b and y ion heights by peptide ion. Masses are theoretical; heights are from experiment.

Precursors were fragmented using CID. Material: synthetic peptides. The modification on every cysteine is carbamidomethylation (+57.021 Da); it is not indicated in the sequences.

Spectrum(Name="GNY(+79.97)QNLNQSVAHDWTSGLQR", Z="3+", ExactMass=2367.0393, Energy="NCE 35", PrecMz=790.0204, msms=[(913.451, 1.00, "y16++"), (799.887, 0.75, "y14++"), (678.836, 0.63, "y12++"), (1099.528, 0.60, "y9"), (856.429, 0.56, "y15++"), (977.480, 0.49, "y17++"), (585.786, 0.34, "y10++"), (742.866, 0.29, "y13++"), (847.442, 0.23, "y7"), (415.101, 0.22, "b3"), (770.287, 0.19, "b6"), (661.363, 0.18, "y6"), (962.469, 0.18, "y8"), (560.315, 0.15, "y5"), (761.310, 0.15, "b13++"), (543.160, 0.14, "b4"), (904.873, 0.11, "b15++"), (473.283, 0.09, "y4"), (1170.565, 0.09, "y10"), (657.203, 0.08, "b5"), (703.796, 0.06, "b12++"), (884.330, 0.06, "b7"), (1012.388, 0.06, "b8"), (416.262, 0.04, "y3"), (1097.471, 0.04, "b19++"), (854.349, 0.03, "b14++"), (948.389, 0.03, "b16++"), (1198.489, 0.03, "b10"), (1269.633, 0.03, "y11"), (303.178, 0.02, "y2"), (976.900, 0.02, "b17++"), (1033.442, 0.02, "b18++"), (1356.666, 0.02, "y12"), (481.738, 0.01, "y8++")])

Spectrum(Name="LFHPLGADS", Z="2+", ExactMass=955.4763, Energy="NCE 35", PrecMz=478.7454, msms=[(426.224, 1.00, "b8++"), (851.441, 0.60, "b8"), (736.414, 0.58, "b7"), (398.219, 0.48, "b3"), (559.272, 0.37, "y6"), (608.355, 0.26, "b5"), (221.077, 0.23, "y2"), (696.331, 0.14, "y7"), (665.377, 0.11, "b6"), (261.160, 0.08, "b2"), (349.135, 0.07, "y4"), (368.711, 0.06, "b7++"), (462.219, 0.04, "y5"), (843.400, 0.04, "y8"), (292.114, 0.02, "y3"), (422.203, 0.02, "y8++"), (333.192, 0.01, "b6++"), (348.669, 0.01, "y7++"), (495.271, 0.01, "b4")])

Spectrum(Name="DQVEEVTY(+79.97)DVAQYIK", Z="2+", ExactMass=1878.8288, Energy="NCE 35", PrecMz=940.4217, msms=[(1180.529, 1.00, "y9"), (1079.481, 0.53, "y8"), (1279.597, 0.53, "y10"), (622.356, 0.43, "y5"), (1258.488, 0.38, "b10"), (700.315, 0.36, "b6"), (836.451, 0.36, "y7"), (882.908, 0.32, "y14++"), (1329.525, 0.31, "b11"), (1733.731, 0.30, "b14"), (551.319, 0.29, "y4"), (1457.583, 0.29, "b12"), (818.879, 0.25, "y13++"), (423.260, 0.23, "y3"), (1159.419, 0.21, "b9"), (1408.640, 0.21, "y11"), (601.246, 0.20, "b5"), (1620.646, 0.20, "b13"), (721.424, 0.19, "y6"), (1636.751, 0.19, "y13"), (801.362, 0.18, "b7"), (1537.682, 0.17, "y12"), (1044.392, 0.16, "b8"), (472.204, 0.13, "b4"), (590.768, 0.06, "y9++"), (704.823, 0.06, "y11++"), (343.161, 0.05, "b3"), (640.302, 0.04, "y10++"), (540.244, 0.03, "y8++"), (769.345, 0.02, "y12++")])

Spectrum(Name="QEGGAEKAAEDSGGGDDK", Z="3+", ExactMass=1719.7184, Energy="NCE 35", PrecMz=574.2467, msms=[(732.316, 1.00, "y16++"), (548.231, 0.75, "y6"), (750.290, 0.58, "y8"), (635.263, 0.49, "y7"), (262.140, 0.43, "y2"), (491.210, 0.34, "y5"), (879.333, 0.27, "y9"), (639.776, 0.26, "y13++"), (377.167, 0.19, "y3"), (675.294, 0.13, "y14++"), (787.814, 0.13, "b17++"), (475.689, 0.12, "y10++"), (511.207, 0.12, "y11++"), (703.805, 0.12, "y15++"), (730.300, 0.12, "b16++"), (434.188, 0.11, "y4"), (543.739, 0.11, "b11++"), (950.370, 0.11, "y10"), (486.225, 0.10, "b10++"), (258.108, 0.09, "b2"), (375.649, 0.08, "y8++"), (796.837, 0.08, "y17++"), (318.135, 0.07, "y7++"), (440.170, 0.07, "y9++"), (644.276, 0.06, "b14++"), (615.765, 0.05, "b13++"), (1021.407, 0.05, "y11"), (421.704, 0.04, "b9++"), (315.130, 0.02, "b3"), (443.188, 0.02, "b5"), (575.255, 0.02, "y12++"), (587.255, 0.02, "b12++"), (672.787, 0.02, "b15++"), (700.326, 0.02, "b7"), (274.619, 0.01, "y6++"), (350.667, 0.01, "b7++"), (372.151, 0.01, "b4"), (771.363, 0.01, "b8"), (842.400, 0.01, "b9")])

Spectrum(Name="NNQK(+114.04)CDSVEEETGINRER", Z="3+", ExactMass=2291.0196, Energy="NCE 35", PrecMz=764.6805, msms=[(847.376, 1.00, "y14++"), (709.847, 0.59, "y12++"), (968.445, 0.52, "y15++"), (1032.474, 0.23, "y16++"), (552.276, 0.14, "y9++"), (724.291, 0.14, "b11++"), (616.797, 0.11, "y10++"), (423.233, 0.08, "y7++"), (599.290, 0.08, "b4"), (487.754, 0.07, "y8++"), (666.331, 0.07, "y11++"), (357.152, 0.04, "b3"), (874.347, 0.04, "b6"), (1059.461, 0.04, "b17++"), (767.361, 0.03, "y13++"), (229.093, 0.02, "b2"), (287.656, 0.02, "y4++"), (530.727, 0.02, "b8++"), (687.390, 0.02, "y5"), (744.411, 0.02, "y6"), (994.940, 0.02, "b16++"), (1060.448, 0.02, "b8"), (372.709, 0.01, "y6++"), (380.164, 0.01, "b5++"), (574.306, 0.01, "y4"), (659.770, 0.01, "b10++"), (974.501, 0.01, "y8"), (1103.544, 0.01, "y9"), (1318.533, 0.01, "b10")])

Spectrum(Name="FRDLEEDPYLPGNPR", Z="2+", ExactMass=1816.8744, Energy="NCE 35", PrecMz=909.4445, msms=[(790.373, 1.00, "b6"), (661.330, 0.78, "b5"), (540.289, 0.71, "y5"), (913.489, 0.65, "y8"), (1278.600, 0.50, "b10"), (579.283, 0.41, "y10++"), (905.400, 0.33, "b7"), (1028.516, 0.28, "y9"), (419.204, 0.27, "b3"), (1157.559, 0.26, "y10"), (1399.685, 0.21, "y12"), (653.373, 0.16, "y6"), (1514.712, 0.15, "y13"), (532.288, 0.12, "b4"), (816.436, 0.11, "y7"), (304.177, 0.10, "b2"), (514.762, 0.08, "y9++"), (643.804, 0.08, "y11++"), (1546.717, 0.08, "b13"), (773.862, 0.07, "b13++"), (443.236, 0.05, "y4"), (1286.601, 0.05, "y11"), (272.172, 0.04, "y2"), (835.910, 0.03, "y14++"), (1165.516, 0.03, "b9"), (1643.770, 0.03, "b14"), (386.215, 0.02, "y3"), (757.860, 0.02, "y13++")])

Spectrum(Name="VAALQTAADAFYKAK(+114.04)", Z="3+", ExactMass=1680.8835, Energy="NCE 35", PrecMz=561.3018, msms=[(756.396, 1.00, "y13++"), (623.351, 0.72, "y4"), (770.420, 0.37, "y5"), (720.878, 0.31, "y12++"), (385.713, 0.28, "y5++"), (912.479, 0.28, "b10"), (549.783, 0.26, "y9++"), (460.288, 0.25, "y3"), (655.377, 0.25, "b7"), (664.336, 0.24, "y11++"), (841.441, 0.22, "b9"), (791.915, 0.21, "y14++"), (600.306, 0.18, "y10++"), (421.232, 0.14, "y6++"), (483.293, 0.14, "b5"), (726.414, 0.12, "b8"), (261.156, 0.11, "y1"), (675.856, 0.10, "b13++"), (171.113, 0.09, "b2"), (242.150, 0.09, "b3"), (355.234, 0.09, "b4"), (332.193, 0.08, "y2"), (514.264, 0.07, "y8++"), (478.745, 0.06, "y7++"), (312.179, 0.04, "y4++"), (584.340, 0.04, "b6"), (711.375, 0.04, "b14++"), (956.484, 0.04, "y7"), (1059.547, 0.04, "b11"), (1027.521, 0.02, "y8"), (1222.610, 0.01, "b12")])

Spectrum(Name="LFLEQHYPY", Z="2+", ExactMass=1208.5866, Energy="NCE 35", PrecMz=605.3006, msms=[(949.441, 1.00, "y7"), (931.467, 0.64, "b7"), (514.764, 0.50, "b8++"), (261.160, 0.47, "b2"), (279.134, 0.44, "y2"), (836.357, 0.43, "y6"), (475.224, 0.37, "y7++"), (707.315, 0.20, "y5"), (503.286, 0.15, "b4"), (442.197, 0.14, "y3"), (768.404, 0.13, "b6"), (579.256, 0.12, "y4"), (374.244, 0.11, "b3"), (548.759, 0.09, "y8++"), (466.237, 0.05, "b7++"), (1096.510, 0.05, "y8"), (631.345, 0.04, "b5")])

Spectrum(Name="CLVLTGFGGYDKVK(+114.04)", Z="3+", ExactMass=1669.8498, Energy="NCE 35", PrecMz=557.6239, msms=[(603.346, 1.00, "y4"), (699.375, 1.00, "y12++"), (649.841, 0.60, "y11++"), (440.730, 0.58, "y7++"), (383.708, 0.43, "y5++"), (261.156, 0.41, "y1"), (644.344, 0.38, "b6"), (412.219, 0.35, "y6++"), (373.190, 0.32, "b3"), (905.455, 0.32, "b9"), (766.409, 0.29, "y5"), (488.319, 0.26, "y3"), (514.264, 0.26, "y8++"), (823.431, 0.25, "y6"), (880.452, 0.25, "y7"), (542.775, 0.23, "y9++"), (593.299, 0.21, "y10++"), (705.858, 0.20, "b13++"), (791.412, 0.20, "b7"), (274.122, 0.17, "b2"), (486.274, 0.15, "b4"), (656.324, 0.14, "b12++"), (360.224, 0.11, "y2"), (848.433, 0.11, "b8"), (587.322, 0.10, "b5"), (244.663, 0.04, "y3++"), (755.917, 0.04, "y13++"), (1183.545, 0.04, "b11"), (302.177, 0.02, "y4++"), (1068.518, 0.02, "b10"), (1311.640, 0.02, "b12")])

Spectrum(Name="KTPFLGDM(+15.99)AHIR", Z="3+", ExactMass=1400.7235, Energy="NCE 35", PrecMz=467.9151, msms=[(587.355, 1.00, "b5"), (637.322, 0.35, "y11++"), (425.262, 0.07, "y3"), (538.271, 0.05, "y9++"), (213.135, 0.04, "y3++"), (230.150, 0.04, "b2"), (322.692, 0.04, "b6++"), (815.383, 0.04, "y7"), (288.203, 0.03, "y2"), (408.195, 0.03, "y7++"), (453.723, 0.03, "b8++"), (643.334, 0.03, "y5"), (928.467, 0.03, "y8"), (175.119, 0.02, "y1"), (496.299, 0.02, "y4"), (759.404, 0.02, "b7"), (557.771, 0.01, "b10++")])

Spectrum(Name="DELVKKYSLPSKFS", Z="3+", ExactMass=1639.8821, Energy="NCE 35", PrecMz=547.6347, msms=[(565.298, 1.00, "y5"), (245.077, 0.39, "b2"), (642.372, 0.28, "y11++"), (358.161, 0.27, "b3"), (283.153, 0.25, "y5++"), (698.914, 0.24, "y12++"), (694.893, 0.23, "b12++"), (538.803, 0.20, "b9++"), (592.837, 0.20, "y10++"), (528.790, 0.18, "y9++"), (468.245, 0.10, "y4"), (768.427, 0.10, "b13++"), (457.229, 0.09, "b4"), (678.382, 0.08, "y6"), (438.745, 0.07, "b7++"), (713.419, 0.07, "b6"), (765.414, 0.07, "y7"), (1076.599, 0.07, "b9"), (253.118, 0.06, "y2"), (339.695, 0.05, "y6++"), (381.213, 0.03, "y3"), (482.261, 0.03, "b8++"), (630.845, 0.03, "b11++"), (876.483, 0.03, "b7"), (928.477, 0.03, "y8"), (464.742, 0.02, "y8++"), (585.324, 0.02, "b5"), (963.515, 0.01, "b8")])

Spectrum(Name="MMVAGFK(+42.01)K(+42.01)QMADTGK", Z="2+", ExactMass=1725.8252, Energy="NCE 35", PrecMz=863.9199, msms=[(1294.646, 1.00, "y11"), (683.345, 0.79, "y12++"), (920.451, 0.77, "y8"), (1090.556, 0.67, "y9"), (732.879, 0.55, "y13++"), (750.345, 0.55, "y7"), (1237.625, 0.54, "y10"), (622.286, 0.49, "y6"), (1307.631, 0.43, "b11"), (977.495, 0.41, "b8"), (1365.683, 0.41, "y12"), (807.389, 0.39, "b7"), (420.209, 0.38, "y4"), (491.246, 0.33, "y5"), (1422.658, 0.31, "b12"), (1105.553, 0.30, "b9"), (1236.594, 0.30, "b10"), (305.182, 0.26, "y3"), (362.157, 0.24, "b3"), (637.284, 0.19, "b6"), (1523.705, 0.17, "b13"), (433.194, 0.15, "b4"), (619.316, 0.12, "y10++"), (798.400, 0.12, "y14++"), (263.088, 0.09, "b2"), (1580.727, 0.09, "b14"), (545.782, 0.08, "y9++"), (1464.752, 0.08, "y13"), (647.827, 0.07, "y11++"), (790.867, 0.06, "b14++"), (490.215, 0.05, "b5"), (654.319, 0.04, "b11++"), (711.833, 0.04, "b12++"), (762.356, 0.04, "b13++"), (375.676, 0.02, "y7++"), (489.251, 0.02, "b8++"), (460.729, 0.01, "y8++"), (553.280, 0.01, "b9++")])

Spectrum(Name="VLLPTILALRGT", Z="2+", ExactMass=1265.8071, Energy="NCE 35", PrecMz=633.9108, msms=[(941.578, 1.00, "y9"), (545.871, 0.53, "b10++"), (527.835, 0.51, "y10++"), (471.293, 0.49, "y9++"), (326.244, 0.22, "b3"), (213.160, 0.18, "b2"), (1054.662, 0.16, "y10"), (517.309, 0.15, "y5"), (446.272, 0.10, "y4"), (750.512, 0.10, "b7"), (333.188, 0.09, "y3"), (574.382, 0.07, "b11++"), (821.549, 0.07, "b8"), (934.634, 0.07, "b9"), (524.344, 0.04, "b5"), (1090.735, 0.04, "b10"), (743.477, 0.03, "y7"), (584.377, 0.02, "y11++"), (844.525, 0.02, "y8")])

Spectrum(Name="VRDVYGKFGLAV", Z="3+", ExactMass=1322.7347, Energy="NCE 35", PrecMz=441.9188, msms=[(603.835, 1.00, "b11++"), (568.317, 0.22, "b10++"), (470.272, 0.06, "b4"), (691.414, 0.06, "y7"), (189.123, 0.04, "y2"), (427.742, 0.04, "y8++"), (633.336, 0.04, "b5"), (371.204, 0.03, "b3"), (634.392, 0.03, "y6"), (317.171, 0.02, "b5++"), (346.211, 0.02, "y7++"), (409.730, 0.02, "b7++"), (506.297, 0.02, "y5"), (317.700, 0.01, "y6++"), (690.357, 0.01, "b6")])